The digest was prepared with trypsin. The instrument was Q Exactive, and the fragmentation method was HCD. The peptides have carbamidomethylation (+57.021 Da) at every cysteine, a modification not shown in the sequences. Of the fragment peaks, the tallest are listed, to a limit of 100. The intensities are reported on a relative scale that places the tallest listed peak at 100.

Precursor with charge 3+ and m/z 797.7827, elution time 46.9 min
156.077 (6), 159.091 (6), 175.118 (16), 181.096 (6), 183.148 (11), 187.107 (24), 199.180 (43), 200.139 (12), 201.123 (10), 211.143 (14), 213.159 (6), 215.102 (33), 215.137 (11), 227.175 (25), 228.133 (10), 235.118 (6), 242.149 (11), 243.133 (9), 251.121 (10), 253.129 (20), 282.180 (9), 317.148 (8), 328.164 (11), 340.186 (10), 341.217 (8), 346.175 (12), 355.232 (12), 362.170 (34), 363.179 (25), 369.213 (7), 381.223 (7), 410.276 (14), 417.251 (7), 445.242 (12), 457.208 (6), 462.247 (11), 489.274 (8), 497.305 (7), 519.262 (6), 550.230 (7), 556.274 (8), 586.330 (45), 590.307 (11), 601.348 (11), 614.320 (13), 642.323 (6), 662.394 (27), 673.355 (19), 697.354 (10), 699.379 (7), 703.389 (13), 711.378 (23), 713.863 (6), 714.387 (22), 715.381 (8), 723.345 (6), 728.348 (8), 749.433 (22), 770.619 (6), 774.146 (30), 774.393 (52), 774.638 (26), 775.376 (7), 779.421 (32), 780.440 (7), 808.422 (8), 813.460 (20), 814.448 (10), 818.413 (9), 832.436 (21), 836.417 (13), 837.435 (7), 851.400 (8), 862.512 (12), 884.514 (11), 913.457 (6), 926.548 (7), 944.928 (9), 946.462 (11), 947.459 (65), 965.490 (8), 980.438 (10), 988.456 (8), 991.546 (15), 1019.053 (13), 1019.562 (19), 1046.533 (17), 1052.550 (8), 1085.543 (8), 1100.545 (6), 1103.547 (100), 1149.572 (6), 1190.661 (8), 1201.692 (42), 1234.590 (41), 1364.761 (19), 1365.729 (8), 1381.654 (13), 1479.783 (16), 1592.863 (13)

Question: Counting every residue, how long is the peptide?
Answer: Residue count: 21.

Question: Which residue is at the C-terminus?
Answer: Residue: histidine (H).

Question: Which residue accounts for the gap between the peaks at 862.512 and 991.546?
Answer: For a gap of 129.034, the match is glutamate (E), with residue mass 129.043.

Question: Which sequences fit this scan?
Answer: LLQPTFVLDYPIEISPLAKPH 99%

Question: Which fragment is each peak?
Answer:
| m/z | ion |
|---|---|
| 156.077 | y1 |
| 253.129 | y2 |
| 381.223 | y3 |
| 662.394 | y6 |
| 749.433 | y7 |
| 862.512 | y8 |
| 991.546 | y9 |
| 1201.692 | y11 |
| 601.348 | y11^2 |
| 1364.761 | y12 |
| 1479.783 | y13 |
| 1592.863 | y14 |
| 1019.053 | y18^2 |
| 227.175 | b2 |
| 355.232 | b3 |
| 235.118 | y2-18 |
| 199.180 | a2 |
| 282.180 | PLA internal |
| 328.164 | PTF-18 internal |
| 340.186 | PIE internal |
| 346.175 | PTF internal |
| 369.213 | SPLA internal |
| 410.276 | PLAK internal |
| 445.242 | PTFV internal |
| 673.355 | PTFVLD internal |
| 1019.562 | y18^2 isotope |

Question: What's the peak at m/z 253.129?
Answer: m/z 253.129 is assigned as y2, that is, the last 2 residues (PH), charge 1+.

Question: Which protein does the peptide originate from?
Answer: Lysine--tRNA ligase (LOC104246938, A0A1U7YAK5, Nicotiana sylvestris), residues 450 to 470 (not unique: other genes encoding it, 3).

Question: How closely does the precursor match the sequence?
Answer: Since the calculated m/z is 797.7823, the error works out to +0.5 ppm.

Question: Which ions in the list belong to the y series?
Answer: y1, y2, y3, y6, y7, y8, y9, y11, y12, y13, y14 and y18.